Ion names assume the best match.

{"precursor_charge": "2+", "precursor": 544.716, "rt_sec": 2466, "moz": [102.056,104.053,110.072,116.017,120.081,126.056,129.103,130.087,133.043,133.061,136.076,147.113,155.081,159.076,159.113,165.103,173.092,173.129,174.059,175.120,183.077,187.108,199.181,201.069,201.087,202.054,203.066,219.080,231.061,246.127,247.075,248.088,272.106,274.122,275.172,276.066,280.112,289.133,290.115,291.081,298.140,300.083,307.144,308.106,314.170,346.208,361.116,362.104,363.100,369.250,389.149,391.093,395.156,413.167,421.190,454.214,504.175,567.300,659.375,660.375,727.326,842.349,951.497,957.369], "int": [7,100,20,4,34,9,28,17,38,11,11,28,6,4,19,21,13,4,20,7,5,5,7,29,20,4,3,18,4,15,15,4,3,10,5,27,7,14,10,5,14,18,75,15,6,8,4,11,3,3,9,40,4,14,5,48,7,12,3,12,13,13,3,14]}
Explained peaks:
imm M	104.053
imm F	120.081
y1-H2O	129.103
y1-NH3	130.087
imm C(cam)	133.043
y1	147.113
DD-CO internal	203.066
a2	219.080
DD internal	231.061
C[+57.0215]I-CO internal	246.127
b2	247.075
C[+57.0215]I internal	274.122
DC[+57.0215] internal	276.066
FC[+57.0215]-CO internal	280.112
y2-H2O	289.133
y2-NH3	290.115
y2	307.144
FC[+57.0215] internal	308.106
b3	362.104
DC[+57.0215]I internal	389.149
DDC[+57.0215] internal	391.093
y6-NH3^2+	413.167
C[+57.0215]IF internal	421.190
y3	454.214
DDC[+57.0215]I internal	504.175
y4	567.300
y5	727.326
y6	842.349
y7	957.369
Best hit: MDDC[+57.0215]IFC[+57.0215]K 99%
PTMs: carbamidomethylation on C4 and carbamidomethylation on C7
Formula: C44H69N11O15S3
Theoretical neutral mass: 1087.4137 Da
Bond coverage: 7 of 7
Protein match: HIT domain-containing protein (HMPREF9195_01414, A0AA87NSM5)
Location: 1-8
Neutral mass: 1087.417 Da
Stretches of unproven order: none
Probable co-eluting peptide: EALIIAEAGAK [z=2] - b2 201.087, y3 275.172, b3 314.170, y4 346.208, y7 659.375

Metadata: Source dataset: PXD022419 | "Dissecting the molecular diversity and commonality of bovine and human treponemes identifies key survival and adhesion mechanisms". Recorded for this sample: material: cell pellet. Digestion protease: trypsin. What were the spectra measured on? Q Exactive.